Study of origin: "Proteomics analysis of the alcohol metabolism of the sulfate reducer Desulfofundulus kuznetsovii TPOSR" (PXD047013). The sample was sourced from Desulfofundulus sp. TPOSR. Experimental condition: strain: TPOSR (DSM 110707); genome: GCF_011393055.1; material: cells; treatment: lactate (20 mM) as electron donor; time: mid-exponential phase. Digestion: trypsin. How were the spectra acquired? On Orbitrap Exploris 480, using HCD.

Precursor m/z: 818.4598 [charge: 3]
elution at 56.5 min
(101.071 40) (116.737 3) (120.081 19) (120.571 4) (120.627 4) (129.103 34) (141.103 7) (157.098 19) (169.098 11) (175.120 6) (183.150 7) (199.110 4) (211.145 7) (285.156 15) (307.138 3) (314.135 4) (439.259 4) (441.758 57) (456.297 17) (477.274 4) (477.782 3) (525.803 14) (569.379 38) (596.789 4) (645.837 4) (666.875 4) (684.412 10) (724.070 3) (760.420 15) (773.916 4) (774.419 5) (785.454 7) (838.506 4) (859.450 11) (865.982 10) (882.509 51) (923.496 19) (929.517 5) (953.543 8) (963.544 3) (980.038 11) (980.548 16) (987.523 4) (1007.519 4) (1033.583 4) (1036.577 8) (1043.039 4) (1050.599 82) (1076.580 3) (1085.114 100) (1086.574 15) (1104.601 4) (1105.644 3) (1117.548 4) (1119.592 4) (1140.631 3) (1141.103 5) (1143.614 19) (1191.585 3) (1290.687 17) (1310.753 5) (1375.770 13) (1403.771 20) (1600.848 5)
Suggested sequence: GVQPLLDAIVDFLPAPTDIPAIR with a sodium ion in place of a proton (+21.982 Da) (unlocalised)
Estimated probability: 90%
Close rivals: none close
Protein match: Elongation factor G (fusA, A0A1M6LYS9)
Location: 266-288
Neutral mass: 2452.358 Da
Explained peaks: 175.12 [y1+] | 456.30 [y4+] | 569.38 [y5+] | 684.41 [y6+] | 785.45 [y7+] | 882.51 [y8+] | 441.76 [y8++] | 953.54 [y9+] | 477.27 [y9++] | 1050.60 [y10+] | 525.80 [y10++] | 1310.75 [y12+] | 773.92 [y14++] | 865.98 [y16++] | 923.50 [y17++] | 980.04 [y18++] | 1036.58 [y19++] | 1085.11 [y20++] | 157.10 [b2+] | 285.16 [b3+] | 1143.61 [b11+] | 1290.69 [b12+] | 1403.77 [b13+] | 1033.58 [y10-NH3+] | 1076.58 [y20-NH3++] | 1140.63 [y21-NH3++] | 129.10 [a2+] | 1375.77 [a13+] | 141.10 [internal PA-CO] | 169.10 [internal PA] | 183.15 [internal PL-CO] | 199.11 [internal PT] | 211.15 [internal PL] | 314.14 [internal PTD] | 439.26 [internal PLLD] | 101.07 [Q immonium] | 120.08 [F immonium] | 774.42 [y14++ isotope] | 980.55 [y18++ isotope]